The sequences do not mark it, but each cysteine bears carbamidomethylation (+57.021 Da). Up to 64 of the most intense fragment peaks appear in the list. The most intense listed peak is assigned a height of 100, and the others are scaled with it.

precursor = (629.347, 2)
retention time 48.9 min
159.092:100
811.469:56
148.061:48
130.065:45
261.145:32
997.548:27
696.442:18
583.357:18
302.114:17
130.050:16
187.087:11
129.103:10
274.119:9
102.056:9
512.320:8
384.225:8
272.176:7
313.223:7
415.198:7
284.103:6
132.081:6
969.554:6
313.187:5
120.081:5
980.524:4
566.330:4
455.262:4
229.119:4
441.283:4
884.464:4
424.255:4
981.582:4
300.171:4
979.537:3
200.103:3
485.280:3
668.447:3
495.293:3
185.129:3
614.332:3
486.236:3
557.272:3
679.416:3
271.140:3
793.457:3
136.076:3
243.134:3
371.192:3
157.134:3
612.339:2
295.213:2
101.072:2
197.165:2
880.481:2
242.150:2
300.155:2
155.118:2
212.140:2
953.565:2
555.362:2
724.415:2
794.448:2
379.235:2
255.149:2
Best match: KAIQAAIDWLE
Confidence in the match: high
Chemical formula: C58H92N14O17 | Backbone bonds with an ion: 8 of 10 | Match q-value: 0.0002 | Precursor neutral mass: 1256.679 Da | Residues the ladder does not order: K1-I3
Assignments: 148.061 is y1 | 261.145 is y2 | 313.223 is b3 | 441.283 is b4 | 512.320 is b5 | 583.357 is b6 | 696.442 is b7 | 811.469 is b8 | 997.548 is b9 | 130.050 is y1-H2O | 243.134 is y2-H2O | 295.213 is b3-H2O | 424.255 is b4-NH3 | 495.293 is b5-NH3 | 566.330 is b6-NH3 | 679.416 is b7-NH3 | 793.457 is b8-H2O | 794.448 is b8-NH3 | 979.537 is b9-H2O | 980.524 is b9-NH3 | 555.362 is a6 | 668.447 is a7 | 969.554 is a9 | 157.134 is internal AI-CO | 185.129 is internal AI | 200.103 is internal QA | 229.119 is internal ID | 242.150 is internal IQ | 271.140 is internal QAA | 272.176 is internal WL-CO | 274.119 is internal DW-CO | 300.155 is internal AID | 300.171 is internal WL | 302.114 is internal DW | 313.187 is internal AIQ | 371.192 is internal AAID | 384.225 is internal AIQA | 415.198 is internal IDW | 486.236 is internal AIDW | 101.072 is immonium Q | 102.056 is immonium E | 159.092 is immonium W

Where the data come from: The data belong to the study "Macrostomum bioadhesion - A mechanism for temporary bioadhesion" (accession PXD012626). Species sampled: Macrostomum lignano. The sample: strain: DV1; material: tail tissue; extract: deglycosylated. Proteolytic enzyme: Lys-N. Recorded with HCD fragmentation (instrument: Q Exactive).